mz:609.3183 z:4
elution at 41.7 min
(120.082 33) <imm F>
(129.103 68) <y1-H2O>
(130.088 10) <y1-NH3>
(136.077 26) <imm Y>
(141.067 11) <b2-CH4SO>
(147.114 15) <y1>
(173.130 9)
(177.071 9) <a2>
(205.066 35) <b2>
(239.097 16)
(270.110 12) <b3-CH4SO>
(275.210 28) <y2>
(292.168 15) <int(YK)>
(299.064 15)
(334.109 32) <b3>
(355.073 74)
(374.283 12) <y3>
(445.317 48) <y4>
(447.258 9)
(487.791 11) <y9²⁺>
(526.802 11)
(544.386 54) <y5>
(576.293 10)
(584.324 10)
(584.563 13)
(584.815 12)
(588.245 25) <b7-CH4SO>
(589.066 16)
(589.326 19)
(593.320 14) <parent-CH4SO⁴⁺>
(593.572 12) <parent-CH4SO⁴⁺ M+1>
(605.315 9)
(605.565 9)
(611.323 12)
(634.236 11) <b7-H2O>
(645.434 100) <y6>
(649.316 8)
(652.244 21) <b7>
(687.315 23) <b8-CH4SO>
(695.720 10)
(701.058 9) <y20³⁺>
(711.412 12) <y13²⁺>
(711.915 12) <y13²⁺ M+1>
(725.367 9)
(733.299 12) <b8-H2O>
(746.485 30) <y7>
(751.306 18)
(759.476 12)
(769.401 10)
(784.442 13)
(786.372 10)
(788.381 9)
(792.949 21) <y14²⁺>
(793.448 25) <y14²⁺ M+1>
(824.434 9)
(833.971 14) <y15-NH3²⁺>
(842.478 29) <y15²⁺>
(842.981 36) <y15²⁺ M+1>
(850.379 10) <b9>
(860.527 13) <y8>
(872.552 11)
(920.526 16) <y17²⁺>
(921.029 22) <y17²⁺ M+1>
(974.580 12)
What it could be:
  M(ox)GEGGFGVVYKGYVNNTTVAVKK (99%)
Modifications: oxidation on M1; Molecular formula: C109H172N28O33S; Precursor error: +3.2 ppm; Explained intensity: 70%; From protein: Interleukin-1 receptor-associated kinase 4 (IRAK4, Q9NWZ3); Position in protein: 192-214; Organism: Homo sapiens; Observed mass: 2433.244 Da; Residues the ladder does not order: M1-G2, G4-F6, K11-V14

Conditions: This sample is of Homo sapiens origin. Proteins were proteolysed with trypsin. Peptides were fragmented with HCD.